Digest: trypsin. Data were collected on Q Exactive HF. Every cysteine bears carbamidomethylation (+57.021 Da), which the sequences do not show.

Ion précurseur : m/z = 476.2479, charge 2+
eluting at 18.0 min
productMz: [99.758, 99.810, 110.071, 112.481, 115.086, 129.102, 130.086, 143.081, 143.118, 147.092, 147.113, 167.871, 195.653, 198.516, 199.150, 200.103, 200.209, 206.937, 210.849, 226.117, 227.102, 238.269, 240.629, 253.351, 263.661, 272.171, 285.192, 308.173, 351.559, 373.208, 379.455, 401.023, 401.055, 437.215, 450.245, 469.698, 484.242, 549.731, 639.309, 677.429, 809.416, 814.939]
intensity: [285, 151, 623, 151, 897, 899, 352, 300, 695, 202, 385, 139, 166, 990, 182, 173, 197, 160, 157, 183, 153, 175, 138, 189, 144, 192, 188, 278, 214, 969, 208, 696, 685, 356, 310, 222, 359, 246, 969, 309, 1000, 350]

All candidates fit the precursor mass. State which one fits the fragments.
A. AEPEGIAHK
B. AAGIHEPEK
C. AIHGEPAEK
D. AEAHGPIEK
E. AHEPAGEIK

Candidate B. Matched b and y fragment ions: 1 for A, 7 for B, 1 for C, 1 for D and 1 for E.

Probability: 99%
Fragment ions: 147.11 y1, 373.21 y3, 639.31 y5, 809.42 y7, 143.08 b2, 200.10 b3, 450.25 b5, 129.10 y1-H2O, 130.09 y1-NH3, 484.24 y4-H2O, 115.09 a2, 227.10 int(EP), 308.17 int(GIH), 437.22 int(GIHE), 110.07 immonium H